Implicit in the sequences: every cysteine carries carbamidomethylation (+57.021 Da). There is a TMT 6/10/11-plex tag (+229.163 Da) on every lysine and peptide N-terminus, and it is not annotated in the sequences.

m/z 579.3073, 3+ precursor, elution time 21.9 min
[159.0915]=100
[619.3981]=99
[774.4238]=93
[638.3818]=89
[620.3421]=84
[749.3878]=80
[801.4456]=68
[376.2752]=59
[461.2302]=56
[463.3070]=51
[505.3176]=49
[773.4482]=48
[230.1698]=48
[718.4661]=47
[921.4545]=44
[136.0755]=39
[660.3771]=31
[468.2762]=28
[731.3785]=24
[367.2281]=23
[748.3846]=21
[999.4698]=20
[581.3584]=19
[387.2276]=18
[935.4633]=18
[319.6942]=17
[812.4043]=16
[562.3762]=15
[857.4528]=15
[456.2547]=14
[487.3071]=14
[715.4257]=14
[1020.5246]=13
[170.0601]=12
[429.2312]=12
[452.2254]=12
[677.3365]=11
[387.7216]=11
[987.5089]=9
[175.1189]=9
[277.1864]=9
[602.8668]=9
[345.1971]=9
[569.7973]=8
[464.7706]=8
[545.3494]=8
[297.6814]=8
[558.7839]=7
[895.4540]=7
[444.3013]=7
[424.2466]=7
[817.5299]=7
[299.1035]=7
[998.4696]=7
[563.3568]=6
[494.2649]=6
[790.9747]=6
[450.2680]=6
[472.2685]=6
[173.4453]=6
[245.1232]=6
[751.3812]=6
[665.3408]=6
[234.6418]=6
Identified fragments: y1 +K = 376.2752 | y2 +E = 505.3176 | y3 +D = 620.3421 | y4 +E = 749.3878 | y5 +W = 935.4633 | b1 +H = 367.2281 | b2 +T = 468.2762 | b2^2+ = 234.6418 | b3 +L = 581.3584 | b4 +G = 638.3818 | b4^2+ = 319.6942 | b5 +Y = 801.4456 | b6^2+ +W = 494.2649 | b7^2+ +E = 558.7839 | y2-H2O = 487.3071 | y4-H2O = 731.3785 | b2-H2O = 450.2680 | a5 = 773.4482 | imm(Y) = 136.0755 | imm(W) = 159.0915 | whole tag = 230.1698
Candidate: HTLGYWEDEK [very high]
Mods: only the fixed ones
Theoretical neutral mass: 1734.8983 Da
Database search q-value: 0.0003
From protein: Succinate dehydrogenase [ubiquinone] flavoprotein subunit 1, mitochondrial (SDH1-1, O82663)
Protein's organism: Arabidopsis thaliana
Precursor neutral mass: 1734.900 Da
Order taken from the database: none

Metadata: The sample originates from Arabidopsis thaliana. The sample: material: seedling. Digested with trypsin. Data were collected with HCD fragmentation on Q Exactive.